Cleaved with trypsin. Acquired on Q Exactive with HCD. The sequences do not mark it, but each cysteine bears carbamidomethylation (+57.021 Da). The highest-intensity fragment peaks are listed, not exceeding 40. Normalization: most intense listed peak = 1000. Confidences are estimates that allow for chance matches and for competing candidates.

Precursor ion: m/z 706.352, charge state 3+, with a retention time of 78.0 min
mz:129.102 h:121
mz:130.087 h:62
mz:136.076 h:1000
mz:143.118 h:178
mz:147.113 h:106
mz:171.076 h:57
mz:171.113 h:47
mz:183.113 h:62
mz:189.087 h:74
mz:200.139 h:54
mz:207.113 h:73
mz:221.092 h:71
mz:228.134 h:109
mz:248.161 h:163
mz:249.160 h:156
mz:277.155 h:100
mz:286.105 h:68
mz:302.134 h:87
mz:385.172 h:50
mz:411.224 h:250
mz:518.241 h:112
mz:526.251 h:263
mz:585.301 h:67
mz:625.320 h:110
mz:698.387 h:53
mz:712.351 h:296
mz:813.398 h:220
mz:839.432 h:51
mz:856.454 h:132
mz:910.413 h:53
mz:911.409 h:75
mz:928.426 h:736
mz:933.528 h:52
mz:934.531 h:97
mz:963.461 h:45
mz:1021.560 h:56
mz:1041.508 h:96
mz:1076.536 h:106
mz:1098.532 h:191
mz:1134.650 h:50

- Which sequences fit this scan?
  INDKNLSAYGLN[Deamidated]TSVDYTK
Reliability: very strong
Not ruled out: nothing close

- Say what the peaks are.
  y1-H2O at 129.102; y1-NH3 at 130.087; Y immonium at 136.076; internal-GL-CO at 143.118; y1 at 147.113; internal-TS-H2O at 171.076; internal-GL at 171.113; internal-TS at 189.087; a2 at 200.139; internal-YG at 221.092; b2 at 228.134; y2 at 248.161; internal-SVD at 302.134; y3 at 411.224; y4 at 526.251; b5 at 585.301; y5 at 625.320; b6 at 698.387; y6 at 712.351; y7 at 813.398; b8-NH3 at 839.432; b8 at 856.454; y8-H2O at 910.413; y8 at 928.426; y9 at 1041.508; b10 at 1076.536; y10 at 1098.532

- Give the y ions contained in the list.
  y1, y2, y3, y4, y5, y6, y7, y8, y9 and y10.